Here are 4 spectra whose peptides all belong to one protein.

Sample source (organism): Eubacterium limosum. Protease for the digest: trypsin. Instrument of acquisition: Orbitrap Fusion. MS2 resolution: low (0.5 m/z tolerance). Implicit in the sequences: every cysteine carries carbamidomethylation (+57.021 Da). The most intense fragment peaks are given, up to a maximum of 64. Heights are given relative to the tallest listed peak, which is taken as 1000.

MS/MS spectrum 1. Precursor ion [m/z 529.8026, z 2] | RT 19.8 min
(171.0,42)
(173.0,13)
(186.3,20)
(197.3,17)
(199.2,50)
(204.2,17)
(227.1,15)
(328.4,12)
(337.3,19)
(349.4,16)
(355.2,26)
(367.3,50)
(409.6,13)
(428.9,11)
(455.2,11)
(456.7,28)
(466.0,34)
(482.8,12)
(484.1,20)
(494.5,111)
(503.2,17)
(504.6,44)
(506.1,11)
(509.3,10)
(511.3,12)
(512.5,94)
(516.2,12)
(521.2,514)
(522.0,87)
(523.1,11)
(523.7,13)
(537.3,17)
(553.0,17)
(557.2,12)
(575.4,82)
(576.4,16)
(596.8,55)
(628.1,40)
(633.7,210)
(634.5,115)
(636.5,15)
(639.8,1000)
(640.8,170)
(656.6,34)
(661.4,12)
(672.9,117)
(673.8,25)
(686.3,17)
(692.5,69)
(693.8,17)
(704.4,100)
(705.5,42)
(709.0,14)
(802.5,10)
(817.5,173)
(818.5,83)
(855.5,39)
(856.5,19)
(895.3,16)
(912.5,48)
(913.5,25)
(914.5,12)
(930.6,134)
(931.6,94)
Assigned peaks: 367.3 y3 +YGK | 575.4 y5 +AH | 704.4 y6 +E | 817.5 y7 +I | 930.6 y8 +L | 466.0 y8²⁺ | 355.2 b3 +KLI | 692.5 b6 +EAH | 855.5 b7 +Y | 186.3 y2-H2O | 521.2 p-H2O²⁺ | 576.4 y5 isotope | 705.5 y6 isotope | 818.5 y7 isotope | 856.5 b7 isotope | 931.6 y8 isotope
Sequences that fit:
#1 KLIEAHYGK: 99%

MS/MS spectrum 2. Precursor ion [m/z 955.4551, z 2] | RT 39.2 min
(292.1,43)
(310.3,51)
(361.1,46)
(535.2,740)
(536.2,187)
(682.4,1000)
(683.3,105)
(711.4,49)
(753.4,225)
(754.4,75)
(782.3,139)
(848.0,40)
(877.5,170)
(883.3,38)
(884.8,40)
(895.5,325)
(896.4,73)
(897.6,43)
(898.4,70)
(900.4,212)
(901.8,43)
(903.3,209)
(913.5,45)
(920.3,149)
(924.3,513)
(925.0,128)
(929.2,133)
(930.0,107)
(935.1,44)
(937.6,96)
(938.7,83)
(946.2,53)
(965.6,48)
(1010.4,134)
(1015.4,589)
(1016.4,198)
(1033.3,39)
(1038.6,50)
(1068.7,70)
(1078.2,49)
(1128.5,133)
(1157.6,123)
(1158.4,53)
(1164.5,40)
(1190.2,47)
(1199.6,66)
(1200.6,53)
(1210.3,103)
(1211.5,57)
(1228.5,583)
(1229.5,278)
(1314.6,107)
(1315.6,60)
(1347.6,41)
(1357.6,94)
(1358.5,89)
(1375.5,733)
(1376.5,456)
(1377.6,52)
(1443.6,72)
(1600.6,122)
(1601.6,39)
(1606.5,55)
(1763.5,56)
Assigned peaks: 310.3 y2 +YK | 535.2 y5 +PGA | 682.4 y6 +F | 753.4 y7 +A | 900.4 y8 +F | 1015.4 y9 +D | 1128.5 y10 +I | 1199.6 y11 +A | 1314.6 y12 +D | 1443.6 y13 +E | 1606.5 y14 +Y | 782.3 b7 | 895.5 b8 +I | 1010.4 b9 +D | 1157.6 b10 +F | 1228.5 b11 +A | 1375.5 b12 +F | 1600.6 b15 +PGA | 292.1 y2-H2O | 883.3 y8-NH3 | 1357.6 b12-H2O | 1347.6 a12 | 877.5 y15²⁺ or b8-H2O | 536.2 y5 isotope | 683.3 y6 isotope | 896.4 b8 isotope | 1016.4 y9 isotope | 1158.4 b10 isotope | 1229.5 b11 isotope | 1315.6 y12 isotope | 1358.5 b12-H2O isotope | 1376.5 b12 isotope | 1601.6 b15 isotope
Sequences that fit:
#1 GVFYEDAIDFAFPGAYK: 99%

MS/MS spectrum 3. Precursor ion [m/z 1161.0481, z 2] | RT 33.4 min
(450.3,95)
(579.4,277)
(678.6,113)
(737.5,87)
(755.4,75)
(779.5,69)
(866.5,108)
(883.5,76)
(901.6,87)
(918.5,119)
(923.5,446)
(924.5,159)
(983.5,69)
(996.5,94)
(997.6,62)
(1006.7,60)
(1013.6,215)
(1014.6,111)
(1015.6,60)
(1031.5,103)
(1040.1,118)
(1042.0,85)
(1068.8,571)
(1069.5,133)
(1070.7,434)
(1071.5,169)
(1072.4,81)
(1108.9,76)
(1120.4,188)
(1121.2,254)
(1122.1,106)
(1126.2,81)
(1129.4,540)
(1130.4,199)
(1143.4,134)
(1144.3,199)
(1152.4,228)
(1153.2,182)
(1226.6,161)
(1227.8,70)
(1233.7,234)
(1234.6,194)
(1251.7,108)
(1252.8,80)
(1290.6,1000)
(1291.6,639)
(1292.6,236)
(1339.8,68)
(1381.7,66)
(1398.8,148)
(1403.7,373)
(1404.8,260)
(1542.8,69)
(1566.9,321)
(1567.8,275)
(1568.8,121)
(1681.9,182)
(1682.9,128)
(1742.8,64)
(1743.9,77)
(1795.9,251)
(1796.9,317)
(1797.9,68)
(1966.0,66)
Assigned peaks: 450.3 y3 +QFR | 579.4 y4 +E | 678.6 y5 +V | 779.5 y6 +T | 866.5 y7 +S | 923.5 y8 +G | 1070.7 y9 +M[Oxidation] | 1233.7 y10 +Y | 1290.6 y11 +G | 1403.7 y12 +L | 1566.9 y13 +Y | 1681.9 y14 +D | 1795.9 y15 +N | 1966.0 y17 +GL | 983.5 y17²⁺ | 1040.1 y18²⁺ +L | 1068.8 y19²⁺ +G | 755.4 b8 | 918.5 b9 +Y | 1031.5 b10 +L | 1251.7 b12 +GY | 1398.8 b13 +M[Oxidation] | 1542.8 b15 +GS | 1742.8 b17 +TV | 737.5 b8-H2O | 901.6 b9-NH3 | 1013.6 b10-H2O | 1381.7 b13-NH3 | 1152.4 p-H2O²⁺ | 924.5 y8 isotope | 1071.5 y9 isotope | 1234.6 y10 isotope | 1252.8 b12 isotope | 1291.6 y11 isotope | 1404.8 y12 isotope | 1567.8 y13 isotope | 1682.9 y14 isotope | 1743.9 b17 isotope | 1796.9 y15 isotope
Sequences that fit:
#1 GQGLGLNDYLGYM[Oxidation]GSTVEQFR: 99%

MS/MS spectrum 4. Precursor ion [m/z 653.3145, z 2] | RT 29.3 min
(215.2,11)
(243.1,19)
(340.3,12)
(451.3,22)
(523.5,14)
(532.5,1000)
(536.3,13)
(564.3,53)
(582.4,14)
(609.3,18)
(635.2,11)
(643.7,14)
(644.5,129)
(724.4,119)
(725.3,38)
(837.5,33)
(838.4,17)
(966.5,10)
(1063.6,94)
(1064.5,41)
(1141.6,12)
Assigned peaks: 724.4 y6 | 837.5 y7 +I | 1063.6 y9 +PE | 532.5 y9²⁺ | 340.3 b3 +ELP | 582.4 b5 +EI | 451.3 b4-H2O | 564.3 b5-H2O | 215.2 a2 | 644.5 p-H2O²⁺ | 725.3 y6 isotope | 838.4 y7 isotope | 1064.5 y9 isotope
Sequences that fit:
#1 ELPEIDDEFAK: 99%

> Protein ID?
Trigger factor (tig, A0ABT5UNS9).

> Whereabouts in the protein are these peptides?
KLIEAHYGK (52-60), GVFYEDAIDFAFPGAYK (61-77), ELPEIDDEFAK (246-256), GQGLGLNDYLGYMGSTVEQFR (325-345).

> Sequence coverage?
58 of 428 residues (14%).